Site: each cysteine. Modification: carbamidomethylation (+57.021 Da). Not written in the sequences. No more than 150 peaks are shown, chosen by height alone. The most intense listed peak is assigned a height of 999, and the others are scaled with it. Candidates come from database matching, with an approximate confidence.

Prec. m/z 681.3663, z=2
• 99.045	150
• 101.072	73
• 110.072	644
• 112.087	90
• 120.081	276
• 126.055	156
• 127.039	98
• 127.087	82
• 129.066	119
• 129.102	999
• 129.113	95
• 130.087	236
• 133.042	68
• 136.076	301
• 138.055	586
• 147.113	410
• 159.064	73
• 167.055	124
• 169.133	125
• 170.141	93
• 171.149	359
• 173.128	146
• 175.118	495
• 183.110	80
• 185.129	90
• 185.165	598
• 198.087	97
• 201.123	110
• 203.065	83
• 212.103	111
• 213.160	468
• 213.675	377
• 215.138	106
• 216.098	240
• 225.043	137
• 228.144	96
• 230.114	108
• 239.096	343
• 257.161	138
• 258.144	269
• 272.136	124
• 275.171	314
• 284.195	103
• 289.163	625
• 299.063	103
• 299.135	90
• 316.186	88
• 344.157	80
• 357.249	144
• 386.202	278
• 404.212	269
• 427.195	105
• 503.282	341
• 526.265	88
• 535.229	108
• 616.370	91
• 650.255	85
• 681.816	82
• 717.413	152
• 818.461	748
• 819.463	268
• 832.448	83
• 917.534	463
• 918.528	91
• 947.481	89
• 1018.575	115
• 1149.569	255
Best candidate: AGTNTVTTLVEQK
ID confidence: 99%
Mods: none
Elemental formula: C57H100N16O22
Calculated monoisotopic mass: 1360.7198 Da
Error: -1.3 ppm
Share of listed intensity explained: 40%
Bond coverage: 11 of 12
Species: Dreissena polymorpha
Order not shown by the fragments: A1-G2
Matched peaks: 101.072 [a2]; 129.066 [b2]; 129.102 [y1-H2O]; 130.087 [y1-NH3]; 147.113 [y1]; 212.103 [b3-H2O]; 230.114 [b3]; 257.161 [y2-H2O]; 258.144 [y2-NH3]; 275.171 [y2]; 316.186 [internal-TTL]; 344.157 [b4]; 386.202 [y3-H2O]; 404.212 [y3]; 427.195 [b5-H2O]; 503.282 [y4]; 526.265 [b6-H2O]; 616.370 [y5]; 717.413 [y6]; 818.461 [y7]; 819.463 [y7 iso1]; 917.534 [y8]; 1018.575 [y9]

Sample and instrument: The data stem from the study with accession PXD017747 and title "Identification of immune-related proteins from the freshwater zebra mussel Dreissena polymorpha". Species of origin: Dreissena polymorpha. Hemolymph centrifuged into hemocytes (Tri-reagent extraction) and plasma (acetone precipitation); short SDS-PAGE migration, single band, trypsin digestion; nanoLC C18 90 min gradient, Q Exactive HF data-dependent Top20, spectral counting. The digest was prepared with trypsin. Recorded on Q Exactive HF.